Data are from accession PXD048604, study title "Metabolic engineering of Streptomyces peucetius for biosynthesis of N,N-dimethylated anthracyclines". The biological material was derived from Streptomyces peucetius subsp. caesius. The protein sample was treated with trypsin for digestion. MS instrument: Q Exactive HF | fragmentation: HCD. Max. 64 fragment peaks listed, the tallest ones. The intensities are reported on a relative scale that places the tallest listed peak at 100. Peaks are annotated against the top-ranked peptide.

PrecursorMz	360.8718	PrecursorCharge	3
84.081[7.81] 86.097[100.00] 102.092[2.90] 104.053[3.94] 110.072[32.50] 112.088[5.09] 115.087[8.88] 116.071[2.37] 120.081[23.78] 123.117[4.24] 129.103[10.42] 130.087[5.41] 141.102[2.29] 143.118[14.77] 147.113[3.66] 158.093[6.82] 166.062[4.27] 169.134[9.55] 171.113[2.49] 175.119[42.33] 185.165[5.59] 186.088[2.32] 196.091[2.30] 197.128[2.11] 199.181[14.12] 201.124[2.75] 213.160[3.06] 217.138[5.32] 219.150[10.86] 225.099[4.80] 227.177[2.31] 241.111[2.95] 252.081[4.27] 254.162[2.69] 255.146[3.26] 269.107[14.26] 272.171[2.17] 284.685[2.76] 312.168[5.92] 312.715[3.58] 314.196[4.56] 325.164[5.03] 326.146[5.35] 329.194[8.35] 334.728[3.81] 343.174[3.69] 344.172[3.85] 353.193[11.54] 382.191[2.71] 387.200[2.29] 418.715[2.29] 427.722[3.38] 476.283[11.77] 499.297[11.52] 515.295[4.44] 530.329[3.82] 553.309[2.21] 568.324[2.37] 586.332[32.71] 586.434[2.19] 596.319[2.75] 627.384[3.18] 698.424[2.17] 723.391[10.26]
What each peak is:
* 175.119 = y1
* 272.171 = y2
* 329.194 = y3
* 499.297 = y5
* 586.332 = y6
* 723.391 = y7
* 427.722 = y8 2+
* 227.177 = b2
* 158.093 = y1-NH3
* 254.162 = y2-H2O
* 255.146 = y2-NH3
* 312.168 = y3-NH3
* 568.324 = y6-H2O
* 353.193 = y7-H2O 2+
* 418.715 = y8-H2O 2+
* 199.181 = a2
* 143.118 = internal-GI-CO
* 171.113 = internal-GI
* 225.099 = internal-HS
* 241.111 = internal-MH-CO
* 269.107 = internal-MH
* 382.191 = internal-LMH
* 86.097 = imm L/I
* 104.053 = imm M
* 110.072 = imm H
* 112.088 = imm R-NH3
Call: LLMHSGIGPR 99%
Modified residues: none; Chemical formula: C47H81N15O12S; Calculated mass: 1079.5910 Da; Explained intensity: 64%; Cleavages seen: 7 of 9; Protein's organism: Streptomyces peucetius; Observed mass: 1079.594 Da